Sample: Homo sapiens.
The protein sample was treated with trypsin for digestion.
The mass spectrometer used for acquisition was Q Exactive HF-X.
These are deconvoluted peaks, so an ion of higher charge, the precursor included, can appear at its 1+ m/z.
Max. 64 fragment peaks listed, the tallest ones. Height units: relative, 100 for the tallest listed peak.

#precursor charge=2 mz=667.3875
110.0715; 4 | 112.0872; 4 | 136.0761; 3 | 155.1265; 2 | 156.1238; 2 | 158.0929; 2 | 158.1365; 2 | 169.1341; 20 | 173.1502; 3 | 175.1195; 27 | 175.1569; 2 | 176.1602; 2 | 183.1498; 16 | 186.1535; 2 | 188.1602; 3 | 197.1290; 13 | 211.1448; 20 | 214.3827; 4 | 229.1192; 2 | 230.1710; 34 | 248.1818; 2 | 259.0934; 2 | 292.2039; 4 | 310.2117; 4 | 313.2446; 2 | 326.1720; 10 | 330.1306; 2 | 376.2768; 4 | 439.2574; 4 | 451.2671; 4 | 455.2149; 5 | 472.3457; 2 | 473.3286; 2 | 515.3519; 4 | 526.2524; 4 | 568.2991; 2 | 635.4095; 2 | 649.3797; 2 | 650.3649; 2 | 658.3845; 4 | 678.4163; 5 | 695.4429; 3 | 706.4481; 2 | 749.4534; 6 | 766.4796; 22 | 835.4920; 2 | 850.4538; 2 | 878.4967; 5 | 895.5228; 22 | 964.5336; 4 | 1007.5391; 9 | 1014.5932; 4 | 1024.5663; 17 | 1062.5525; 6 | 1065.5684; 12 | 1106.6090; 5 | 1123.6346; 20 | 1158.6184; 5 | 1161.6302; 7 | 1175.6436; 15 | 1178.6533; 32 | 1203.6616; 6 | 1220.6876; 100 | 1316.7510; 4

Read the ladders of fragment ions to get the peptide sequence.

Given a precursor m/z of 667.3875 and a charge of 2+, the neutral mass equals 1332.760 Da.

Here is the y series, read from the C-terminus and starting from water plus a proton (19.018):
y1 175.1195: +156.1017 = R
y3 695.4429: +520.3234 = tentatively K(+229.16) + Y, order unknown
y4 766.4796: +71.0367 = A
y5 895.5228: +129.0432 = E
y6 1024.5663: +129.0435 = E
y7 1123.6346: +99.0683 = V
y8 1220.6876: +97.0530 = P
From the last y ion up to MH+: 113.08 = L/I

b series, N-terminal residue first, counted from a proton (1.007):
b2 211.1448: +210.1375 = tentatively L/I + P, order unknown
b3 310.2117: +99.0669 = V
b4 439.2574: +129.0457 = E
b5 568.2991: +129.0417 = E

Together the steps give LPVEEA<520.3234>R, with each open stretch written as its mass. Read L as L or I.

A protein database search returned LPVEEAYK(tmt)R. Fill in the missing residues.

520.3234 = YK(tmt) (calculated 520.321)
Its calculated mass is 1332.760 Da, and the precursor gives 1332.760.

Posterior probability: 0.99
Peaks accounted for: 112.0872 (imm. R-NH3), 136.0761 (imm. Y), 158.0929 (y(1)-NH3), 169.1341 (PV-CO internal), 175.1195 (y(1)), 183.1498 (a(2)), 197.1290 (PV internal), 211.1448 (b(2)), 229.1192 (VE internal), 230.1710 (whole tag), 259.0934 (EE internal), 292.2039 (b(3)-H2O), 310.2117 (b(3)), 326.1720 (PVE internal), 330.1306 (EEA internal), 439.2574 (b(4)), 455.2149 (PVEE internal), 515.3519 (y(2)-NH3), 526.2524 (PVEEA internal), 568.2991 (b(5)), 658.3845 (precursor-H2O++), 678.4163 (y(3)-NH3), 695.4429 (y(3)), 749.4534 (y(4)-NH3), 766.4796 (y(4)), 878.4967 (y(5)-NH3), 895.5228 (y(5)), 1007.5391 (y(6)-NH3), 1024.5663 (y(6)), 1106.6090 (y(7)-NH3), 1123.6346 (y(7)), 1203.6616 (y(8)-NH3), 1220.6876 (y(8))